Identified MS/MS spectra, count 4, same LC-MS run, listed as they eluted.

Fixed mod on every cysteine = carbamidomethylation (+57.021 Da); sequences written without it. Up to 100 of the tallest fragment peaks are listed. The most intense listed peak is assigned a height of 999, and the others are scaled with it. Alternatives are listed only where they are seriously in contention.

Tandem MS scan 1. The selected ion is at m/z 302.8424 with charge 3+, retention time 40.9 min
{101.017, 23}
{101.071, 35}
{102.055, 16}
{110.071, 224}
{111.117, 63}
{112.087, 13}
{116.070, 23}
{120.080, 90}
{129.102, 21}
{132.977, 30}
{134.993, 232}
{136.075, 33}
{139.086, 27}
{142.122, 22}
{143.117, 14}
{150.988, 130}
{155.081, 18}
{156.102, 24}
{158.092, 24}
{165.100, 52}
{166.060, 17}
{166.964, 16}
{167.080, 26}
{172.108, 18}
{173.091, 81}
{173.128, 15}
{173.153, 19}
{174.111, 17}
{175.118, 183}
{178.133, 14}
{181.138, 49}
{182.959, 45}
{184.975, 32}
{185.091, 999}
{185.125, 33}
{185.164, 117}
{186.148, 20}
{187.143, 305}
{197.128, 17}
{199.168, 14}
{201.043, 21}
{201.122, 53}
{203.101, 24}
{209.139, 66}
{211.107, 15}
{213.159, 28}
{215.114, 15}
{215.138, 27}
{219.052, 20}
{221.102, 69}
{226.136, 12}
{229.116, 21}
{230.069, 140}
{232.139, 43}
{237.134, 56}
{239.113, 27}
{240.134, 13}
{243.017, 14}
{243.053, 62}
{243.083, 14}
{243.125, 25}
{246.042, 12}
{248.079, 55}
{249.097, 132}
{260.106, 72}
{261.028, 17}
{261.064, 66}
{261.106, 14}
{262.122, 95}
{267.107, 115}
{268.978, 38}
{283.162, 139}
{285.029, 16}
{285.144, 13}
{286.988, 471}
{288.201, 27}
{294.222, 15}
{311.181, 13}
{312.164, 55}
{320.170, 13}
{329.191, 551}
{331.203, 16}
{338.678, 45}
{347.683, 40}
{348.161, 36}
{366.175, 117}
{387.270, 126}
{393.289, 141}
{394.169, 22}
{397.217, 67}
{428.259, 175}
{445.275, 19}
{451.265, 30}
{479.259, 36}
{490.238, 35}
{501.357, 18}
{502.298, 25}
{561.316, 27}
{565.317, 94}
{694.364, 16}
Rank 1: LVEHVPGR
Estimated probability: 99%
PTMs: none | Intensity explained: 30% | Protein's organism: Homo sapiens | Residues whose order the peaks leave open: none
Peak labels:
Imm-E 102.055
Imm-H 110.071
Imm-R-NH3 112.087
y1-NH3 158.092
y3^2 165.100
y1 175.118
a2 185.164
b2 213.159
y2-NH3 215.114
y2 232.139
b4^2 240.134
y5^2 283.162
y3-H2O 311.181
y3-NH3 312.164
y3 329.191
y6-H2O^2 338.678
y6^2 347.683
internal-VEH 366.175
y7^2 397.217
y4 428.259
a4 451.265
b4 479.259
y5 565.317
y6 694.364

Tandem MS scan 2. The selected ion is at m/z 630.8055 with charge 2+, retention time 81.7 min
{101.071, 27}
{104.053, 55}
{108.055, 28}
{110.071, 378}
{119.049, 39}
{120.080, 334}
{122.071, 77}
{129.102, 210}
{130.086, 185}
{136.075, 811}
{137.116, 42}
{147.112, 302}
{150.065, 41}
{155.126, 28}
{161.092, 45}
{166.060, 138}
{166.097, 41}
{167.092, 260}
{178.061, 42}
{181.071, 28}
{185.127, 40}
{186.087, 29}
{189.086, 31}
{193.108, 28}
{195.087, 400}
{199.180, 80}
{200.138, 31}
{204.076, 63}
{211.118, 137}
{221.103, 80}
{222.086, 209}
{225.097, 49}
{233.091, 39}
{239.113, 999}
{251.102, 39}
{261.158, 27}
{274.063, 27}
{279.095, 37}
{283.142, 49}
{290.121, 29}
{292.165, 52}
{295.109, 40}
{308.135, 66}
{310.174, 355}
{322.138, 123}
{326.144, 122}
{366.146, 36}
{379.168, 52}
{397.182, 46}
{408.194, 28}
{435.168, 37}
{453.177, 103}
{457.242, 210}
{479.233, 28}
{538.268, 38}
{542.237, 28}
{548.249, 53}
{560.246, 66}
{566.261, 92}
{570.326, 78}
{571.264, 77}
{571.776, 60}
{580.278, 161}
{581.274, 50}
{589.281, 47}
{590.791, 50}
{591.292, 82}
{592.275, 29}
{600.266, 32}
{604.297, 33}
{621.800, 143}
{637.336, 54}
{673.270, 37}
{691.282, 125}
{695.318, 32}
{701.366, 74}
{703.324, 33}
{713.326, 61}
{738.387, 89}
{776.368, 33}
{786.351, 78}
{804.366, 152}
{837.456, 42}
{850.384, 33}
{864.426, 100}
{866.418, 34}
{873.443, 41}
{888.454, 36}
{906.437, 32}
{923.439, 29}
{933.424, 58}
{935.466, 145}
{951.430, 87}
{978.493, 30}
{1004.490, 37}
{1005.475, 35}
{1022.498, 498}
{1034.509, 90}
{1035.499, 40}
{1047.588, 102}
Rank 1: THSAYMLFYK
Estimated probability: 99%
PTMs: none | Intensity explained: 67% | Protein's organism: Homo sapiens | Residues whose order the peaks leave open: none
Peak labels:
Imm-M 104.053
Imm-H 110.071
Imm-F 120.080
y1-H2O 129.102
y1-NH3 130.086
Imm-Y 136.075
y1 147.112
a2 211.118
b2-H2O 221.103
internal-HS 225.097
b2 239.113
internal-LF 261.158
y2-H2O 292.165
internal-YM 295.109
b3-H2O 308.135
y2 310.174
internal-SAY 322.138
b3 326.144
internal-AYM 366.146
b4-H2O 379.168
b4 397.182
internal-YML 408.194
internal-SAYM 453.177
y3 457.242
internal-AYML 479.233
b5-H2O 542.237
b5 560.246
y4 570.326
y9^2 580.278
parent-H2O^2 621.800
b6-H2O 673.270
b6 691.282
y5 701.366
a7 776.368
b7-H2O 786.351
b7 804.366
y6 864.426
a8 923.439
b8-H2O 933.424
y7 935.466
b8 951.430
y8-H2O 1004.490
y8-NH3 1005.475
y8 1022.498

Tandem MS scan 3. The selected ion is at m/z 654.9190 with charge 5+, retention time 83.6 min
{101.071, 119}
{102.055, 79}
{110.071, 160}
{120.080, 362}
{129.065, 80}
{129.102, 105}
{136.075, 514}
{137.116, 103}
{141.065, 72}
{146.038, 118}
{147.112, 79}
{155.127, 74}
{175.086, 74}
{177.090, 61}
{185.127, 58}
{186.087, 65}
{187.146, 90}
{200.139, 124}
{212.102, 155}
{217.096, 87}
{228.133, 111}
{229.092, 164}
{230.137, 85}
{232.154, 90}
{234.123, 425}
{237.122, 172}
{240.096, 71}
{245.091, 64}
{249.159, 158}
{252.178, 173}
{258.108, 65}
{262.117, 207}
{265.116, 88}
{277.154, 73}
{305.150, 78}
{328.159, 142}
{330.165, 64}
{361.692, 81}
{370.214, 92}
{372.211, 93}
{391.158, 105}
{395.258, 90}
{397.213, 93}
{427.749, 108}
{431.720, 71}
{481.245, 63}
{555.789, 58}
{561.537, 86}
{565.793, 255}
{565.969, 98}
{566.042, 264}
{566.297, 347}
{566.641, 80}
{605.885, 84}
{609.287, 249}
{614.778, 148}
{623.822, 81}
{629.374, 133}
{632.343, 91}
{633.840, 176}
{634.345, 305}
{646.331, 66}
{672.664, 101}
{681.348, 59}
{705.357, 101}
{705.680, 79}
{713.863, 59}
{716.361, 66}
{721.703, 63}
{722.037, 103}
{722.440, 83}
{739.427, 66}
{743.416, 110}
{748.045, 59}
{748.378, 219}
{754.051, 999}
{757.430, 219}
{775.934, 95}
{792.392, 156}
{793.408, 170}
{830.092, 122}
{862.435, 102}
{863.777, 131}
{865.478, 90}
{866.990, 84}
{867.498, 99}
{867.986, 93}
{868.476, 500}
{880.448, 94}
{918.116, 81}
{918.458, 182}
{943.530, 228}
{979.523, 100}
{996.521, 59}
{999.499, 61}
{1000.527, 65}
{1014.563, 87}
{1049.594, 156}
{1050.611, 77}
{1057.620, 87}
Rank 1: NFEQYTLDPGTRYPNLNSHCVRPHQVK
Estimated probability: 90%
PTMs: only the fixed ones | Intensity explained: 31% | Protein's organism: Homo sapiens | Residues whose order the peaks leave open: N1-F2, G10-L16, N17-V26
Peak labels:
Imm-Q 101.071
Imm-E 102.055
Imm-H 110.071
Imm-F 120.080
y1-H2O 129.102
Imm-Y 136.075
y1 147.112
a2 234.123
b2-NH3 245.091
b2 262.117
internal-TLD 330.165
b3 391.158
y11^2 681.348
y18^3 721.703
y18^3+i 722.037
y19^3 754.051
y20^3 792.392
y21^3 830.092
y22^3 863.777
y23^3 918.116
y23^3+i 918.458

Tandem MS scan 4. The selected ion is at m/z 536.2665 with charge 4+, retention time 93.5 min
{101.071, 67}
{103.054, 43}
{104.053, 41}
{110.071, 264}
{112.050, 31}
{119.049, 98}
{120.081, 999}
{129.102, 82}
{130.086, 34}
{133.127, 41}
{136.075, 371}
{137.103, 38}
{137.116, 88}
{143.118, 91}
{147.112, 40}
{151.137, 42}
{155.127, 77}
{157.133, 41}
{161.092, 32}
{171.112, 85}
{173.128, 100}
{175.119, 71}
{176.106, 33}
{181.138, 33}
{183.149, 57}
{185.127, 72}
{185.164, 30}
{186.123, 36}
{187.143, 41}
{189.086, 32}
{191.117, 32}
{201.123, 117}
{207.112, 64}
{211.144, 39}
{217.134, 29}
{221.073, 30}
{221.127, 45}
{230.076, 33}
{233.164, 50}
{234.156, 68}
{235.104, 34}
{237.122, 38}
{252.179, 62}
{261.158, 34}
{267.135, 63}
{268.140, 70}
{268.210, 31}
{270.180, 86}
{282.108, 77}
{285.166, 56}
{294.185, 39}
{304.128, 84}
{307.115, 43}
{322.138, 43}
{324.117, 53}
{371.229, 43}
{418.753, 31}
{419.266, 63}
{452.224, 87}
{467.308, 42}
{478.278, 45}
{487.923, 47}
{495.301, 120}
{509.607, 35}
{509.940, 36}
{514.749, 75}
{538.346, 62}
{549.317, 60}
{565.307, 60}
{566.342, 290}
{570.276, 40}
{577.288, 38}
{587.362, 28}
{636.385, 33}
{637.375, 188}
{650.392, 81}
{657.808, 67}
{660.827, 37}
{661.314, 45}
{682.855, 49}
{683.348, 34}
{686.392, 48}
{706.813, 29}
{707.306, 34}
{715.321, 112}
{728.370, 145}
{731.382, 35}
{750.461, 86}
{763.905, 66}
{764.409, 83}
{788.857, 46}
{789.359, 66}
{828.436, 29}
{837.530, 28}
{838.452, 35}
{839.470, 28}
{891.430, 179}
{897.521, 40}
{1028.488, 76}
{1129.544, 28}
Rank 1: QRPIAFDNATHYYLYNR
Estimated probability: 99%
PTMs: none | Intensity explained: 51% | Protein's organism: Homo sapiens | Residues whose order the peaks leave open: Q1-R2, P3-I4, N8-A9, Y15-N16
Peak labels:
a1 101.071
Imm-H 110.071
Imm-F 120.081
Imm-Y 136.075
internal-IA-CO 157.133
y1 175.119
internal-PI-CO 183.149
internal-IA 185.127
internal-PI 211.144
internal-DN 230.076
b2-NH3 268.140
b2 285.166
y3 452.224
a4 467.308
b4-NH3 478.278
b4 495.301
y7^2 514.749
a5 538.346
b5-NH3 549.317
y4 565.307
b5 566.342
y10^2 657.808
y11-NH3^2 706.813
y11^2 715.321
y5 728.370
y12^2 788.857
y12^2+i 789.359
b7 828.436
y6 891.430
y7 1028.488
y8 1129.544

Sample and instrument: Origin (species): Homo sapiens. The enzyme used for digestion was trypsin. Fragmentation was done with HCD.